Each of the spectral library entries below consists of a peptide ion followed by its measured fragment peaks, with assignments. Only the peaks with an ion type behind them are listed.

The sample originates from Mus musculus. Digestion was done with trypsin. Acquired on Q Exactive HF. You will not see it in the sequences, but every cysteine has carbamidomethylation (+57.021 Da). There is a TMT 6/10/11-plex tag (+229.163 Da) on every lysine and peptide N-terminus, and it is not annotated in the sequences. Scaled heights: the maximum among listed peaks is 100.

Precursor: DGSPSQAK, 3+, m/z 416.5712
224.160 3 "y2²⁺"
230.170 75 "tag ion"
279.676 2 "y3-NH3²⁺"
317.202 2 "a1"
345.197 8 "b1"
359.249 2 "y1-NH3"
374.224 3 "a2"
376.276 91 "y1"
402.219 17 "b2"
447.313 100 "y2"
461.256 29 "a3"
471.240 14 "b3-H2O"
489.251 53 "b3"
558.345 26 "y3-NH3"
575.373 3 "y3"
645.340 4 "a5"
655.325 7 "b5-H2O"
673.342 5 "b5"
P(correct): 0.99

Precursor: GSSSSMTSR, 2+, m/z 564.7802
157.109 3 "y1-H2O"
158.093 54 "y1-NH3"
171.077 6 "internal-TS-H2O"
175.119 79 "y1"
189.087 5 "internal-TS"
230.170 78 "tag ion"
233.096 3 "internal-MT"
244.141 4 "y2-H2O"
245.125 24 "y2-NH3"
259.197 5 "a1"
262.151 12 "y2"
287.192 10 "b1"
346.172 11 "y3-NH3"
346.229 6 "a2"
356.214 3 "b2-H2O"
363.198 10 "y3"
374.224 11 "b2"
433.261 5 "a3"
443.245 4 "b3-H2O"
461.256 15 "b3"
520.294 5 "a4"
530.278 13 "b4-H2O"
548.288 31 "b4"
555.774 11 "p-H2O²⁺"
581.272 4 "y5"
607.325 40 "a5"
617.310 27 "b5-H2O"
635.320 100 "b5"
668.302 5 "y6"
738.366 31 "a6"
748.348 10 "b6-H2O"
755.336 6 "y7"
766.360 35 "b6"
839.415 4 "a7"
849.399 4 "b7-H2O"
867.408 12 "b7"
P(correct): 0.99

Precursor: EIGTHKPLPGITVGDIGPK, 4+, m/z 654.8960
155.082 20 "internal-PG"
157.097 3 "internal-VG"
173.128 11 "internal-TV-CO"
183.149 8 "internal-PL-CO"
201.123 13 "internal-TV"
211.144 7 "internal-PL"
230.170 100 "tag ion"
237.168 22 "y2²⁺"
268.165 10 "internal-LPG"
272.124 5 "internal-VGD"
331.218 6 "a1"
359.213 17 "b1"
365.219 4 "internal-PLPG"
369.213 4 "internal-PGIT"
375.566 17 "b6³⁺"
376.275 64 "y1"
384.215 6 "b5²⁺"
407.917 4 "b7³⁺"
408.250 4 "b7³⁺ iso1"
444.302 3 "a2"
445.611 16 "b8³⁺"
455.318 5 "y2-H2O"
472.297 8 "b2"
473.328 61 "y2"
496.969 18 "b10³⁺"
512.340 3 "y3-H2O"
529.319 8 "b3"
530.350 75 "y3"
534.664 4 "b11³⁺"
562.845 80 "b6²⁺"
568.402 3 "internal-KPL"
602.370 5 "b7-H2O²⁺"
611.372 8 "b7²⁺"
612.356 3 "b4-H2O"
630.366 17 "b4"
643.434 15 "y4"
667.913 45 "b8²⁺"
739.430 5 "a5"
744.950 21 "b10²⁺"
749.414 3 "b5-H2O"
758.461 6 "y5"
767.425 10 "b5"
801.495 7 "b11²⁺"
815.483 14 "y6"
843.010 7 "b12-H2O²⁺"
1124.683 5 "b6"
P(correct): 0.99